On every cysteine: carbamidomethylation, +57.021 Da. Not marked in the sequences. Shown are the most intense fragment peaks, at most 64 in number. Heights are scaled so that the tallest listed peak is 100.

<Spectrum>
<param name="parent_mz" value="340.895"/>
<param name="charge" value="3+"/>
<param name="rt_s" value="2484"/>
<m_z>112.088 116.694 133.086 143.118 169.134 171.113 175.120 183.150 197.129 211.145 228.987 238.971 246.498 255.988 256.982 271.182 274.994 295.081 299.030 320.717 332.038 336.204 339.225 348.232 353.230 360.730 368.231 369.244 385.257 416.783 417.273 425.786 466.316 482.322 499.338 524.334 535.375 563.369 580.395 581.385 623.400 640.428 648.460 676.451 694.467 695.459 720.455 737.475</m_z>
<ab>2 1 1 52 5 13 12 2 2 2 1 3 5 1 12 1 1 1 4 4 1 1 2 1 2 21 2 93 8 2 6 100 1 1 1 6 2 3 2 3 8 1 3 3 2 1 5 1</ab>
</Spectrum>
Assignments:
mz,ion
175.120,y1 +R
385.257,y3 +PL
271.182,y4²⁺ +R
640.428,y5 +V
320.717,y5²⁺
737.475,y6 +P
369.244,y6²⁺
246.498,y6³⁺
425.786,y7²⁺ +L
171.113,b2 +GI
368.231,y3-NH3
524.334,y4-NH3
623.400,y5-NH3
720.455,y6-NH3
360.730,y6-NH3²⁺
417.273,y7-NH3²⁺
143.118,a2
169.134,int. PV-CO
183.150,int. LP-CO
197.129,int. PV
211.145,int. LP
353.230,int. PVR
466.316,int. LPVR
563.369,int. PVRPL
112.088,imm R-NH3
Best candidate: GILPVRPLR
Chance of being right: 99%
Competing matches: none close
Explained intensity: 87%; From protein: Protein KRBA1 (KRBA1, A5PL33); Residues: 621-629; Organism: Homo sapiens; Observed mass: 1019.663 Da; Order not shown by the fragments: G1-I2, P7-L8

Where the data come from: Taxon: Homo sapiens. The digesting enzyme was trypsin. Ion dissociation was performed by HCD.